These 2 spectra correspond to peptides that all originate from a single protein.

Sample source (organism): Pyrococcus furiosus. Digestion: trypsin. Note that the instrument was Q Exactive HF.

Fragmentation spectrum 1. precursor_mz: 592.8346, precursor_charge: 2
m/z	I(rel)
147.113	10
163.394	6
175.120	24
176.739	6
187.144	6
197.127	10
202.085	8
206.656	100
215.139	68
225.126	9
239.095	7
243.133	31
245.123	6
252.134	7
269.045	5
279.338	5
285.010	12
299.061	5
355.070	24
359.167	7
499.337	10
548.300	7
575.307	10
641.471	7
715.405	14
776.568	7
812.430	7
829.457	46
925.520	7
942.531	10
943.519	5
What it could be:
1. ELLNTDRPVK, very high
Fragment assignments:
147.113	y1
499.337	y4
715.405	y6
829.457	y7
942.531	y8
243.133	b2
812.430	y7-NH3
925.520	y8-NH3
225.126	b2-H2O
215.139	a2
197.127	internal-PV

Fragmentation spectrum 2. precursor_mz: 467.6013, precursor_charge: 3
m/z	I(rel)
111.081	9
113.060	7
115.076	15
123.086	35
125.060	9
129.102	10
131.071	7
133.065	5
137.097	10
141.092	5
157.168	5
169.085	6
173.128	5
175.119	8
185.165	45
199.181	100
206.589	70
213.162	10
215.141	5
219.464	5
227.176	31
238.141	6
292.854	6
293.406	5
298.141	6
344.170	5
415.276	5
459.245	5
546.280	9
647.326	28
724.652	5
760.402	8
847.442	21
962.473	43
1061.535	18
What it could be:
1. LLIVDSLTSHFR, very high
Fragment assignments:
175.119	y1
459.245	y3
546.280	y4
647.326	y5
760.402	y6
847.442	y7
962.473	y8
1061.535	y9
227.176	b2
199.181	a2
185.165	internal-IV-CO
213.162	internal-IV
215.141	internal-LT

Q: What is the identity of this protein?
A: DNA repair and recombination protein RadA (radA, O74036).

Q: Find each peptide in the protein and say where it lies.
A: ELLNTDRPVK (224-233), LLIVDSLTSHFR (234-245).

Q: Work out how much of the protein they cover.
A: 22 out of 349 residues (6%).